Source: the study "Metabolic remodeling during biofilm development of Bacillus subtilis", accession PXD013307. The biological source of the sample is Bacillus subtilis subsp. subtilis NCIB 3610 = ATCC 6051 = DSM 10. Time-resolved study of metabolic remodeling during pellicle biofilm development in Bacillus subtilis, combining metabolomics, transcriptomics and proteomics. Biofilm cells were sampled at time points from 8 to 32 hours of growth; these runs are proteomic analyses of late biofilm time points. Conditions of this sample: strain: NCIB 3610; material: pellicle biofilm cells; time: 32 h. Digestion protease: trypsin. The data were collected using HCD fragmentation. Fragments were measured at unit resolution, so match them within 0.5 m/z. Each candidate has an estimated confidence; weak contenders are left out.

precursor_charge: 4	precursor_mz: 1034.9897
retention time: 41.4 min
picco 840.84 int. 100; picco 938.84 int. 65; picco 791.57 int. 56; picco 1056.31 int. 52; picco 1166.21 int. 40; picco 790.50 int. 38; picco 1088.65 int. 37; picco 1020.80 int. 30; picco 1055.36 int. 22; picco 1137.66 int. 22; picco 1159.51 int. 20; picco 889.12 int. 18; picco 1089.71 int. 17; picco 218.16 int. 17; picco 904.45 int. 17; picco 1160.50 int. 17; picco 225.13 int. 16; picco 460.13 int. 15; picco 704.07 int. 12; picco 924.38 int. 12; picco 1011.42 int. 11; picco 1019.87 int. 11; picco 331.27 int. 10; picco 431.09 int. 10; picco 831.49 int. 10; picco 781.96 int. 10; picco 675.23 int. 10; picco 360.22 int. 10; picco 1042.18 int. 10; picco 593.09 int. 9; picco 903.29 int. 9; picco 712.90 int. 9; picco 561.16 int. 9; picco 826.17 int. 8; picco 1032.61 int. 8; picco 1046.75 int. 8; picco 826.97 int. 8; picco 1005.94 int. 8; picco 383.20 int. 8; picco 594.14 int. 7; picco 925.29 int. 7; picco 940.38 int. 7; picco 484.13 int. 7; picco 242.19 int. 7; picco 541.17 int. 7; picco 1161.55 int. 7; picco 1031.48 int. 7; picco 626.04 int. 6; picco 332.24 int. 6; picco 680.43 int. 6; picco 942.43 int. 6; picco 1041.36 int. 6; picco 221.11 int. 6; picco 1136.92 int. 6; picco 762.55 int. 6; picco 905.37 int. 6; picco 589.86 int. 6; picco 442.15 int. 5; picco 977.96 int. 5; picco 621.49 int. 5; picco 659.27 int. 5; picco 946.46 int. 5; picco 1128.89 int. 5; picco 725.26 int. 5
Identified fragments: y2 218.16, y3 331.27, y4 460.13, y5 561.16, y6 675.23, y7 790.50, y8 903.29, y9 1031.48, y10 1088.65, y11 1159.51, y17++ 904.45, b6 725.26, b7 826.17, b11++ 589.86, b16++ 840.84, b17++ 889.12, b18++ 938.84, b19++ 1019.87, b20++ 1055.36, y10 iso1 1089.71, y11 iso1 1160.50
Candidate sequences: {"RSHTGWTTGGHTGEDVPVYAYGPSSETFAGQIDNTEIAK": "99%"}
PTMs: none; Calculated monoisotopic mass: 4135.9148 Da; Bonds covered: 19 of 38; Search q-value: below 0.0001; Protein match: Alkaline phosphatase 3 (phoB, P19405); Residues: 409-447; Taxon: Bacillus subtilis; Stretches of unproven order: R1-W6, T8-H11, T12-V16, Y21-G22, P23-F28, A38-K39